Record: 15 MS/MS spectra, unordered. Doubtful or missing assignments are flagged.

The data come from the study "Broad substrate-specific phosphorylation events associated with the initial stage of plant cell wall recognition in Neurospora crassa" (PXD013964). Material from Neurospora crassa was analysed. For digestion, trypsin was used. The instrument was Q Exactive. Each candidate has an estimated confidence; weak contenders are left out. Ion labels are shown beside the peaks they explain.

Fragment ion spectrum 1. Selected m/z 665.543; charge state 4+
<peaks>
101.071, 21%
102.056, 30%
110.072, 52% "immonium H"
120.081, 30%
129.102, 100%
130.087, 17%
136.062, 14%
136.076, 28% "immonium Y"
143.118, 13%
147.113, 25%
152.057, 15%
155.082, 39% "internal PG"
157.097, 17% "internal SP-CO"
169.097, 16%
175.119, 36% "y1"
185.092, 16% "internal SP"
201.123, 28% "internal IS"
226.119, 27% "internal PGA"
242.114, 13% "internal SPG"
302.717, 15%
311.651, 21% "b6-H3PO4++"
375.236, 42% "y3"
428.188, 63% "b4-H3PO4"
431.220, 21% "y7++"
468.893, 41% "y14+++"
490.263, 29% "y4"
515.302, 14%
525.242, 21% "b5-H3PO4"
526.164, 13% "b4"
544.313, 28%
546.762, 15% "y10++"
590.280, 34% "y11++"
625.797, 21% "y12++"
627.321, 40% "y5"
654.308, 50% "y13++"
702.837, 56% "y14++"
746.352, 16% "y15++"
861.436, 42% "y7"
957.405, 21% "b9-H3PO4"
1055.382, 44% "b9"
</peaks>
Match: SRDS(+79.97)PPYGDISPGASGSSPHHDISR (prob. 85%) or S(+79.97)RDSPPYGDISPGASGSSPHHDISR (prob. 15%)
The fragments leave the site open.
Modifications: phosphorylation on S4
Bonds covered: 13 of 24

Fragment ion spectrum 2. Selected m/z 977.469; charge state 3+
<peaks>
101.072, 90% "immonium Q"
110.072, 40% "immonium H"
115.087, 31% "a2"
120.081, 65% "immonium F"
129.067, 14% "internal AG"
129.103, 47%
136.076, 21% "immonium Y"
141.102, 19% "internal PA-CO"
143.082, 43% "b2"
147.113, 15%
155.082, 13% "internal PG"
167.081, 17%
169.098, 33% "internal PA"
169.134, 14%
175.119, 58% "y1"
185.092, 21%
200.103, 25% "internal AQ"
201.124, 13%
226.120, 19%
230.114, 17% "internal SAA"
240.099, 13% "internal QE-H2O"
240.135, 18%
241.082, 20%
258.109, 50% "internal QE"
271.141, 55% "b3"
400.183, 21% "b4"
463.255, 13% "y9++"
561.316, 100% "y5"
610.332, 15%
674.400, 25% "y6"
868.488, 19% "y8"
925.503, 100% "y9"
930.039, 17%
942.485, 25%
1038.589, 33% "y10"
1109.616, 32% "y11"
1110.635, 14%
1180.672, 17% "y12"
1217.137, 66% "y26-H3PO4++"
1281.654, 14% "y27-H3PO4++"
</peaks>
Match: AAQEPS(+79.97)YQRPGSAAGGAAAAIGGHLPAFAR (prob. 50%) or AAQEPSYQRPGS(+79.97)AAGGAAAAIGGHLPAFAR (prob. 40%)
The fragments leave the site open.

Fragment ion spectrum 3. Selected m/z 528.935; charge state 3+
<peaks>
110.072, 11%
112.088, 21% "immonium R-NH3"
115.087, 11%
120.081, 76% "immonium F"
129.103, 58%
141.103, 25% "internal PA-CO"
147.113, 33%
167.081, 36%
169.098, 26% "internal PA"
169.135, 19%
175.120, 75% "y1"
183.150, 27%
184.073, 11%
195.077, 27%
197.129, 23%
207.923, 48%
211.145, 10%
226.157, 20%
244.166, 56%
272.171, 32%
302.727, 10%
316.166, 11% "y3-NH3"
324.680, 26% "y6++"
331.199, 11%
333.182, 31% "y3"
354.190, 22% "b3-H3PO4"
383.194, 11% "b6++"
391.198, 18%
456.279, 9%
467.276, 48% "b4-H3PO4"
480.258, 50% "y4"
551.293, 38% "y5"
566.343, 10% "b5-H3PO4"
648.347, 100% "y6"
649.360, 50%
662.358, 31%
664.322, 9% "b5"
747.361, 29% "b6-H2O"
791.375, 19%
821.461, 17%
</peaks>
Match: RQS(+79.97)IVTATPAFGTR (prob. 99%)
Modifications: phosphorylation on S3
Bonds covered: 7 of 13

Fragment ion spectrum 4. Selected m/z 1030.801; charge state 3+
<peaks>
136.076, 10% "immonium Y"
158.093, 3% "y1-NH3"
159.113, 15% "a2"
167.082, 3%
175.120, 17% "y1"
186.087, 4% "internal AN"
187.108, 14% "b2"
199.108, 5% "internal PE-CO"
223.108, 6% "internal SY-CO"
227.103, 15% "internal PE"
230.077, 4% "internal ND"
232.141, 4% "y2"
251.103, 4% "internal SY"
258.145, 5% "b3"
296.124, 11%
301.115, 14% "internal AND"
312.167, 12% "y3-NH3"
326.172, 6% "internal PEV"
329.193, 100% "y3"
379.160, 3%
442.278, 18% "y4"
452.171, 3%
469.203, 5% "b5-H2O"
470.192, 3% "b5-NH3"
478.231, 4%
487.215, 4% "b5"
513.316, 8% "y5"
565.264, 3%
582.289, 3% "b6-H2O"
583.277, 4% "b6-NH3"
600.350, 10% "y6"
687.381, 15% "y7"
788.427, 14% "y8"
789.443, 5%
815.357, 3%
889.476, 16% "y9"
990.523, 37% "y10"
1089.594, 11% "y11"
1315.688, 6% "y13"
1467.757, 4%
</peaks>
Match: SVANDLNGNDAVSYSTS(+79.97)PEVTTTSSALPGR (prob. 60%) or SVANDLNGNDAVSYS(+79.97)TSPEVTTTSSALPGR (prob. 10%) or SVANDLNGNDAVS(+79.97)YSTSPEVTTTSSALPGR (prob. 10%) or SVANDLNGNDAVSYST(+79.97)SPEVTTTSSALPGR (prob. 10%)
The fragments leave the site open.

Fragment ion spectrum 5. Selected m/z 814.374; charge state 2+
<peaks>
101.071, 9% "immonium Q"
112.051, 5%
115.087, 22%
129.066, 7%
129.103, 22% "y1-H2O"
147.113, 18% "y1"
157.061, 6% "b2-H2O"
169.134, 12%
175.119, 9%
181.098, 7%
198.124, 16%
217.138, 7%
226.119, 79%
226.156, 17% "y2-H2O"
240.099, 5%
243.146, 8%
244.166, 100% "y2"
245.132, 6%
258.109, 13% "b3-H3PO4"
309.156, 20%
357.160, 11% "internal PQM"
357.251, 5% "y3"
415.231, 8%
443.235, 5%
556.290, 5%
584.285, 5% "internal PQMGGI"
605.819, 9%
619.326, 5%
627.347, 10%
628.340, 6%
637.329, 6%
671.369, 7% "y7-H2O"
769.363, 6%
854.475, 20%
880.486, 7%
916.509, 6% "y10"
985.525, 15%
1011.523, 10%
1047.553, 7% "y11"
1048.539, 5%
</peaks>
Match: SST(+79.97)PQMGGISGTSIPK (prob. 35%) or SS(+79.97)TPQMGGISGTSIPK (prob. 30%) or S(+79.97)STPQMGGISGTSIPK (prob. 20%)
The fragments leave the site open.

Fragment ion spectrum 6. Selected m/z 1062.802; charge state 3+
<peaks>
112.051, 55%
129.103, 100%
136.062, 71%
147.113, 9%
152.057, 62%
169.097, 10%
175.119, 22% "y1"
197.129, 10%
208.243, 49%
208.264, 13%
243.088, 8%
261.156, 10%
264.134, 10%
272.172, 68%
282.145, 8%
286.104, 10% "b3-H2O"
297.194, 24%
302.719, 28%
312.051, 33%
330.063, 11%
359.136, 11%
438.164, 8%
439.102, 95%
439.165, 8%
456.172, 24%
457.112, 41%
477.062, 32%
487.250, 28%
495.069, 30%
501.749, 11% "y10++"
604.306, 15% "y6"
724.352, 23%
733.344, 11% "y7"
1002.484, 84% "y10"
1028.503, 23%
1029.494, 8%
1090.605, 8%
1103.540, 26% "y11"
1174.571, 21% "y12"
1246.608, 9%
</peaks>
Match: STDST(+79.97)PAPTESTTSQPTTAAATPTAESGPSTR (prob. 20%) or S(+79.97)TDSTPAPTESTTSQPTTAAATPTAESGPSTR (prob. 10%) or STDSTPAPTESTTSQPTT(+79.97)AAATPTAESGPSTR (prob. 5%) or STDS(+79.97)TPAPTESTTSQPTTAAATPTAESGPSTR (prob. 5%)
The fragments leave the site open.

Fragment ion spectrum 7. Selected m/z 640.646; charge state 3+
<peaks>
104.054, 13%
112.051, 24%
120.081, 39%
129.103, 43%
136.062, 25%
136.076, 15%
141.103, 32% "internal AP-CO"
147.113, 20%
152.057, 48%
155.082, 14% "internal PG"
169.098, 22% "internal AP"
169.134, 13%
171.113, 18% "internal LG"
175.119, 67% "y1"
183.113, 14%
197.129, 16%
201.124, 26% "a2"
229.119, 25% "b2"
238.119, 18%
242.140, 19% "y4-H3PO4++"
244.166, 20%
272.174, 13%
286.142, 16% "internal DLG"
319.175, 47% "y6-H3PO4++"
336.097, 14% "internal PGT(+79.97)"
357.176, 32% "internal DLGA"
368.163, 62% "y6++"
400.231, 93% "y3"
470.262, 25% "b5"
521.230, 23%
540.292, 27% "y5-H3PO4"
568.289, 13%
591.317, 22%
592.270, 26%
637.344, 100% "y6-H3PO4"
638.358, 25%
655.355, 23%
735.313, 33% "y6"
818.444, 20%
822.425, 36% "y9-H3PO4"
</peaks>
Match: LDLGAISSSGVGGAPGT(+79.97)PQR (prob. 90%)
Modifications: phosphorylation on T17
Bonds covered: 5 of 19

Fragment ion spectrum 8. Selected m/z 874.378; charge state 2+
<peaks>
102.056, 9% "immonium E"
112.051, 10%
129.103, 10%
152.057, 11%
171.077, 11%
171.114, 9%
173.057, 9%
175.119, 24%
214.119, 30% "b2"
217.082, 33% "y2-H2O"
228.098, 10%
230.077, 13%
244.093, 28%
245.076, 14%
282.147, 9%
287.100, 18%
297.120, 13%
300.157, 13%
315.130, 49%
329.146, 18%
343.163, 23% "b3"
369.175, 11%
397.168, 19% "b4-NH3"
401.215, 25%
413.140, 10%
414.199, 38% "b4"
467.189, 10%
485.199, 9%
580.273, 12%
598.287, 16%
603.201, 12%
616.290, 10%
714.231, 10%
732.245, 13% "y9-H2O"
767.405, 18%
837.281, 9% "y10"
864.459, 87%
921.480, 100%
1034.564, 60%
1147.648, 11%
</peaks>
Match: VNEAVEGLVSGGDGGGDES (prob. 60%)

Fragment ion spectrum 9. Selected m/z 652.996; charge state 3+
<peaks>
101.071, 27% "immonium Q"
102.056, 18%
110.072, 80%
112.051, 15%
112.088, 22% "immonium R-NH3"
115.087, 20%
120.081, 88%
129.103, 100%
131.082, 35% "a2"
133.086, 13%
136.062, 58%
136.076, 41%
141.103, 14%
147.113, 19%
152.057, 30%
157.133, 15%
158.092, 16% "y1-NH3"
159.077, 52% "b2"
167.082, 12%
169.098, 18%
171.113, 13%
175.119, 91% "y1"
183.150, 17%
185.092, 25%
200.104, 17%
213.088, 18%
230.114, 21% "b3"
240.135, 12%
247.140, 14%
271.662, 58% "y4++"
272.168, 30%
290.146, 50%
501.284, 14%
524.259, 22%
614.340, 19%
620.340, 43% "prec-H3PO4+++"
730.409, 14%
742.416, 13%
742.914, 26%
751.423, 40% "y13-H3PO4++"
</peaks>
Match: SAAQPPRPS(+79.97)SKLDNRPR (prob. 45%) or SAAQPPRPSS(+79.97)KLDNRPR (prob. 45%)
The fragments leave the site open.

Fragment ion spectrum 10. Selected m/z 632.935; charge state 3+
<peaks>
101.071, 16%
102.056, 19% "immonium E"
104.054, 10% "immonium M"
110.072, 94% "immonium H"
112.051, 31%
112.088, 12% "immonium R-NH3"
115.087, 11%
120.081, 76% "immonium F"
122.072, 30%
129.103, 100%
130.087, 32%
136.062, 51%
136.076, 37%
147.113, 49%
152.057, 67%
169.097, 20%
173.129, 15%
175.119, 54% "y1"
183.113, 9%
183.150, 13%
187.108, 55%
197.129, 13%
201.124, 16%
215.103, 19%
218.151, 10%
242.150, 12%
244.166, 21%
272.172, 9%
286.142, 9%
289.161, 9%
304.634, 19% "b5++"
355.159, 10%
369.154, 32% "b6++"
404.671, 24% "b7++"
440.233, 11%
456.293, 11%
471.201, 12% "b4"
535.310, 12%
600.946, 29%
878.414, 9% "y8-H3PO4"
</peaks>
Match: HDAFHEAISES(+79.97)MVTSR (prob. 40%) or HDAFHEAIS(+79.97)ESMVTSR (prob. 40%)
The fragments leave the site open.

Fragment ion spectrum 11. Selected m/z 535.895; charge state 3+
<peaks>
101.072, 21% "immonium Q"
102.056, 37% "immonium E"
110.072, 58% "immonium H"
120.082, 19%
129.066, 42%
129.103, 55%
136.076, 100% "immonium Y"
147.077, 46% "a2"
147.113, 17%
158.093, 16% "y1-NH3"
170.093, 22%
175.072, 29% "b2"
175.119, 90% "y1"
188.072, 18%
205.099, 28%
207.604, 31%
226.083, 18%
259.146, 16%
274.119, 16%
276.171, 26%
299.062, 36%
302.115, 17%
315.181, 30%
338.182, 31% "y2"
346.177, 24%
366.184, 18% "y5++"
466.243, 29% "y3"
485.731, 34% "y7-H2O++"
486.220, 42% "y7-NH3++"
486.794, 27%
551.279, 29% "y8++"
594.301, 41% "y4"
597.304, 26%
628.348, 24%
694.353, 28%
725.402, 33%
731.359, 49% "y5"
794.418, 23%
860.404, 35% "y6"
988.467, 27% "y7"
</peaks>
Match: SSS(+79.97)YLQEHQQYR (prob. 65%) or SS(+79.97)SYLQEHQQYR (prob. 10%) or SSSY(+79.97)LQEHQQYR (prob. 10%) or S(+79.97)SSYLQEHQQYR (prob. 10%)
The fragments leave the site open.

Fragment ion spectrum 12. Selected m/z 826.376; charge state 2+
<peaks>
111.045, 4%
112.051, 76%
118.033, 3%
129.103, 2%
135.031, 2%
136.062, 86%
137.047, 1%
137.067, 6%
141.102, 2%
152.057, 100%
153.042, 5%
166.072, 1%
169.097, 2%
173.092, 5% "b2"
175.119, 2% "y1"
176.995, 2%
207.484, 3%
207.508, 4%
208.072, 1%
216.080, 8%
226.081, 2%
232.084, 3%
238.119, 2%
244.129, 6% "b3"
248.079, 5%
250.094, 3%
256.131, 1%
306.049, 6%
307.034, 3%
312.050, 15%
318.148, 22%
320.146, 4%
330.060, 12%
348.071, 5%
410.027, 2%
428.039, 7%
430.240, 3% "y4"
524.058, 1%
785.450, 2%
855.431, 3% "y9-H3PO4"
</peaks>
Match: TAAAPASEPSATS(+79.97)PSAR (prob. 40%) or TAAAPAS(+79.97)EPSATSPSAR (prob. 35%) or TAAAPASEPSAT(+79.97)SPSAR (prob. 5%) or TAAAPASEPS(+79.97)ATSPSAR (prob. 5%)
The fragments leave the site open.

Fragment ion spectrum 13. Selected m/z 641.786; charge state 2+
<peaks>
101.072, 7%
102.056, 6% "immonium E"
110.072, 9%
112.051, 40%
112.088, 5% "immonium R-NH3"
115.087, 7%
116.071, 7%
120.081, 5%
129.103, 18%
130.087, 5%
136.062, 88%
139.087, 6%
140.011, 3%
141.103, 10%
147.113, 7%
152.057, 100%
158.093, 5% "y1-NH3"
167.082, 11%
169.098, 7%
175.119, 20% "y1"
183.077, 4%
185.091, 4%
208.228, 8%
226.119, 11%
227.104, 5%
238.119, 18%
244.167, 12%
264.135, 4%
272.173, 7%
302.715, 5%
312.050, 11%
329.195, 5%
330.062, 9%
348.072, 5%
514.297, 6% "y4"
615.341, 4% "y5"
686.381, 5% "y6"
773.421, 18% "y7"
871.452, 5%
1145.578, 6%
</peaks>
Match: SSS(+79.97)PASATPIER (prob. 55%) or SS(+79.97)SPASATPIER (prob. 15%) or S(+79.97)SSPASATPIER (prob. 15%)
The fragments leave the site open.

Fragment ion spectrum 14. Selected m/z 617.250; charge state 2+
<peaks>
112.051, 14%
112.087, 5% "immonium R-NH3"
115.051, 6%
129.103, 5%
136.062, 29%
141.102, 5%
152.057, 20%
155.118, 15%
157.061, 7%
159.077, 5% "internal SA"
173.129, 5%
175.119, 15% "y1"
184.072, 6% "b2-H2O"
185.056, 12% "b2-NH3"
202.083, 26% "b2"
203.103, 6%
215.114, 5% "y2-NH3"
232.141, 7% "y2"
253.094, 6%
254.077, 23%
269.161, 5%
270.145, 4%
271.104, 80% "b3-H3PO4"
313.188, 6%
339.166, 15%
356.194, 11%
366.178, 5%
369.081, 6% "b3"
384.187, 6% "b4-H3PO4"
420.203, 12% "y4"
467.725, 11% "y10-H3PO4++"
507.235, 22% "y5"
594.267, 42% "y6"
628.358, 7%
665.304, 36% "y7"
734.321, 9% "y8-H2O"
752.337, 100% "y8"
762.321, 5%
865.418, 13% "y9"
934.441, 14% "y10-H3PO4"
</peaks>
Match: SNS(+79.97)ISASSGMGR (prob. 99%)
Modifications: phosphorylation on S3
Bonds covered: 9 of 11

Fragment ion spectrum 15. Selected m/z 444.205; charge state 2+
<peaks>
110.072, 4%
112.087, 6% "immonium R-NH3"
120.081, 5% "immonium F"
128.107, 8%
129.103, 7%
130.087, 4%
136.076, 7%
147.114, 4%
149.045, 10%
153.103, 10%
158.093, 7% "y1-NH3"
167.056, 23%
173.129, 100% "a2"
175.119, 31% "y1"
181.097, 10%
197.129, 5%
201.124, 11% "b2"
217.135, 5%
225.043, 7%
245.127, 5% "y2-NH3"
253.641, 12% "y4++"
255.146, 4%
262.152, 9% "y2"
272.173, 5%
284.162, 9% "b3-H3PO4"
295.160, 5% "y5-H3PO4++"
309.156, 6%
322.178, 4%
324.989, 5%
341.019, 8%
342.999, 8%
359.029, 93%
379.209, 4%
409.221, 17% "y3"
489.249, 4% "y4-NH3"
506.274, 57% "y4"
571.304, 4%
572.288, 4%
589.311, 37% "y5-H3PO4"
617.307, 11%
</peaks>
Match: SIT(+79.97)PFSR (prob. 95%) or SLT(+79.97)PFSR (prob. 5%)
Leucine and isoleucine cannot be told apart here.
Modifications: phosphorylation on T3
Bonds covered: 5 of 6